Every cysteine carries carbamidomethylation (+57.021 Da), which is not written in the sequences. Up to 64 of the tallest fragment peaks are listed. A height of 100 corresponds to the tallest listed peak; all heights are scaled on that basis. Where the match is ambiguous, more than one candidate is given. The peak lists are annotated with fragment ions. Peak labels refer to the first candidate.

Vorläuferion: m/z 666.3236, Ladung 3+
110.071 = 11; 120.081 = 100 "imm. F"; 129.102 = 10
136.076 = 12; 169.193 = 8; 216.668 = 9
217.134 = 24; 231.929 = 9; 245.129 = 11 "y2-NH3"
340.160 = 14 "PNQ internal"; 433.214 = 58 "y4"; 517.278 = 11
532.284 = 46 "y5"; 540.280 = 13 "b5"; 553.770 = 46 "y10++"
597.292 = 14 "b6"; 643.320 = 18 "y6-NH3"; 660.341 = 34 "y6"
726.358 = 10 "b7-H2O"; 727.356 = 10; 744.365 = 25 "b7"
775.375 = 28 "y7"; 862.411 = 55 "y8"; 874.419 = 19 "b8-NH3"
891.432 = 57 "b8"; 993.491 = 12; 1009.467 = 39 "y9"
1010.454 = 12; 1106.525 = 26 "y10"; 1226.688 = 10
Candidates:
1. TPNQVGFFPFSDQVGNSR	0.99
Mods: none; Molecular formula: C89H129N25O28; Precursor error: +2.5 ppm; Cleavages seen: 10 of 17; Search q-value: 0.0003; From protein: AHNAK nucleoprotein 2 (Ahnak2, A0A7N9VR94); Protein positions: 2537-2554; Species: Mus musculus; Order not fixed by the main ion series: T1-V5, G15-R18

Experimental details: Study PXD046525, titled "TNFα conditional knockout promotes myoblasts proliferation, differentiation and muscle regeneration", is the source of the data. Sample organism: Mus musculus. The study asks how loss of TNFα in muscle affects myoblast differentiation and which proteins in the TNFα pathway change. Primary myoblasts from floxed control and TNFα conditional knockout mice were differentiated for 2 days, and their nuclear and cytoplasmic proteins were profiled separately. Sample details: material: primary myoblasts; genotype: floxed control (Tnf flox); time: 2 days differentiation; extract: nuclear protein fraction. The proteins had been digested by trypsin. Recorded with HCD fragmentation (instrument: Orbitrap Exploris 480).